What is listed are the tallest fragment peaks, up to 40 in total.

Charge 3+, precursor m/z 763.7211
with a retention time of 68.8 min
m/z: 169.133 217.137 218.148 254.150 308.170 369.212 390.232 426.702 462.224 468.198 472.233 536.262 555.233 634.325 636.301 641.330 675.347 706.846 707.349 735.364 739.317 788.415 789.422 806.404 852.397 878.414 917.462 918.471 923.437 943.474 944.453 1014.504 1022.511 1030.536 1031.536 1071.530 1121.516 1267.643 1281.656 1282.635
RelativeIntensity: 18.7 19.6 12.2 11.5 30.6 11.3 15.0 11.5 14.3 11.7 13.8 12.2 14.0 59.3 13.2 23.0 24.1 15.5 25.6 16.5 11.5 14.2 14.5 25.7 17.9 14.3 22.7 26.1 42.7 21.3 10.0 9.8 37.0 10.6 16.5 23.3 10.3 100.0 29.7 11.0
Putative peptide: IGHC(cam)SPSIAVPVGAHAVMDTAAK (0.99)
Modifications: carbamidomethylation on C4
Formula: C98H161N29O30S2
Calculated monoisotopic mass: 2288.1406 Da
Mass error: +0.4 ppm
Explained intensity: 66%
Cleavages seen: 15 of 22
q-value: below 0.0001
Precursor neutral mass: 2288.141 Da
Fragment annotation:
y2	218.148
y4	390.232
y6	636.301
y7	735.364
y8	806.404
y9	943.474
y9^2+	472.233
y10	1014.504
y11	1071.530
y11^2+	536.262
y13	1267.643
y13^2+	634.325
b3	308.170
b4	468.198
b5	555.233
b7	739.317
b8	852.397
b8^2+	426.702
b9	923.437
b9^2+	462.224
b10	1022.511
y14-NH3^2+	675.347
int PVG	254.150
int PSIA	369.212

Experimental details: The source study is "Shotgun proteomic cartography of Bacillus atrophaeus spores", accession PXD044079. Derived from Bacillus atrophaeus ATCC 9372. The protease used was trypsin. Recorded on Q Exactive HF.